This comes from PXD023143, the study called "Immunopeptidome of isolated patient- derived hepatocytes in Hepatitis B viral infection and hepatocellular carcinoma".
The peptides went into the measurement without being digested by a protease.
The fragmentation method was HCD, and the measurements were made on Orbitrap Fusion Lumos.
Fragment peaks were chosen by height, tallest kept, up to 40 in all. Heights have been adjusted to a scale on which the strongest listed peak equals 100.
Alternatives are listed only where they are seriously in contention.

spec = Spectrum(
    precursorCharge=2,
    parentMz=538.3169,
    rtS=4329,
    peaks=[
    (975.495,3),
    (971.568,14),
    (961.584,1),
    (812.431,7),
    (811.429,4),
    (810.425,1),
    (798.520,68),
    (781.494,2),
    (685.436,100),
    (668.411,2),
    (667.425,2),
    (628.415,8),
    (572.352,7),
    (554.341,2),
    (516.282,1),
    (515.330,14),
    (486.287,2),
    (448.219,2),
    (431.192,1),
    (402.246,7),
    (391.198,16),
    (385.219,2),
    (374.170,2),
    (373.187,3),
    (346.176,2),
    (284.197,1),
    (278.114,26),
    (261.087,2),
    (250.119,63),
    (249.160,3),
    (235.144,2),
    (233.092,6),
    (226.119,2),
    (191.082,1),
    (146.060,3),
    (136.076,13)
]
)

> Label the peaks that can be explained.
y6 685.436, y7 798.520, a2 250.119, b2 278.114, b3 391.198, y4 515.330, imm. Y 136.076, y5 628.415, y3 402.246, b3-18 373.187, b4 448.219, b3-17 374.170, y6-17 668.411, y3-17 385.219, b2-17 261.087, y7-17 781.494, y8 961.584, b4-17 431.192, internal-IGL 284.197

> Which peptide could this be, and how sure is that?
  NYIGLINRI - 99%

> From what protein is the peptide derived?
Interferon-induced, double-stranded RNA-activated protein kinase (EIF2AK2, P19525), residues 100 to 108.

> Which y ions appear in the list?
y3, y4, y5, y6, y7 and y8.

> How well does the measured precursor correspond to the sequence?
Expected m/z 538.3166; deviation +0.6 ppm.

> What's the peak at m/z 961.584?
m/z: 961.584 | Ion: y8 | Description: the last 8 residues (YIGLINRI), charge 1+